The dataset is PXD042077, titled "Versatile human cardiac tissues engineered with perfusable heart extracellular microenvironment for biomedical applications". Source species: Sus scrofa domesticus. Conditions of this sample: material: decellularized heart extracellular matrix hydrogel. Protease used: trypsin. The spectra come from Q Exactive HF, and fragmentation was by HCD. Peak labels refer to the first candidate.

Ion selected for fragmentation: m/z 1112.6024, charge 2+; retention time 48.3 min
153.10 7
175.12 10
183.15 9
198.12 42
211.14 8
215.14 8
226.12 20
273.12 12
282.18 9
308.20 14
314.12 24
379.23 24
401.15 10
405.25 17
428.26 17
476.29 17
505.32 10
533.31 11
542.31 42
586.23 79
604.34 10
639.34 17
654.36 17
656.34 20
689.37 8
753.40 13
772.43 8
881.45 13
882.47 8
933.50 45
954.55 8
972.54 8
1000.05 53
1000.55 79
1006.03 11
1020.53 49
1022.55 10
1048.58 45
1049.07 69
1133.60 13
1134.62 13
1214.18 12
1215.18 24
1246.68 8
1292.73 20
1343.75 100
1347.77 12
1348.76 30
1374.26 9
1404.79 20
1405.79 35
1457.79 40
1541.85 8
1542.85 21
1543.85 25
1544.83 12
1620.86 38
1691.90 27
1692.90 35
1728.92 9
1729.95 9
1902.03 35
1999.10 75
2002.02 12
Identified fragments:
- y1, 175.12
- int(PI-CO), 183.15
- a2, 198.12
- int(PI), 211.14
- b2, 226.12
- int(PIA), 282.18
- int(PPI), 308.20
- int(PPIA), 379.23
- int(PPPI), 405.25
- int(PPPIA), 476.29
- a5, 505.32
- b5, 533.31
- y5, 542.31
- b6, 604.34
- int(PPIAYN), 656.34
- y6, 689.37
- b8, 881.45
- y8, 933.50
- y18++, 1000.05
- y18++ isotope, 1000.55
- y9, 1020.53
- y19++, 1048.58
- y19++ isotope, 1049.07
- y10, 1133.60
- y11, 1246.68
- y12, 1343.75
- y13, 1457.79
- y14, 1620.86
- y15, 1691.90
- y15 isotope, 1692.90
- y17, 1902.03
- y18, 1999.10
Candidate peptides:
#1 [+57.0215]-APPPIAYNPLLSPFFPQAAR, favoured